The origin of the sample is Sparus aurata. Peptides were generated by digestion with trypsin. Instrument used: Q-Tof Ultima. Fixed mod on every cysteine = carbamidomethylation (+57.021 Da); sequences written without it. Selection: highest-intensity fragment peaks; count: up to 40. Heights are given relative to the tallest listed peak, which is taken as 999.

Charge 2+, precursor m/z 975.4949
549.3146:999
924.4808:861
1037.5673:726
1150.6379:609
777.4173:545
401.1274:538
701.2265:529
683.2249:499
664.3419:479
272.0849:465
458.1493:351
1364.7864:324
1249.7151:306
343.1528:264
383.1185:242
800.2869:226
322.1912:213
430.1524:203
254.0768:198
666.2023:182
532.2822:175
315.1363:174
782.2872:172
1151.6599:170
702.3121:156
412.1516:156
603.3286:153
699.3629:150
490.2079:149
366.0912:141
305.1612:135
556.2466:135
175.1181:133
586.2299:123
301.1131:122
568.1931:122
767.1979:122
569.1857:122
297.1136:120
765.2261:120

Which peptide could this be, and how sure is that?
(+28.03)-DQEGQDVLLFIDNIFR [fairly high, 90%]

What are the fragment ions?
y(1) at 175.1181, y(2) at 322.1912, y(4) at 549.3146, y(5) at 664.3419, y(6) at 777.4173, y(7) at 924.4808, y(8) at 1037.5673, y(9) at 1150.6379, y(10) at 1249.7151, y(11) at 1364.7864, b(5) at 586.2299, y(2)-17 at 305.1612, y(4)-17 at 532.2822, int(GQD) at 301.1131, int(QDV) at 343.1528, int(EGQD) at 430.1524, y(9) isotope at 1151.6599

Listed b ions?
b5.

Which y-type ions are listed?
y1, y2, y4, y5, y6, y7, y8, y9, y10 and y11.

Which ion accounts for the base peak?
m/z 549.3146 is labelled y(4), which refers to the last 4 residues (NIFR), charge 1+.

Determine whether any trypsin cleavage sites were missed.
None.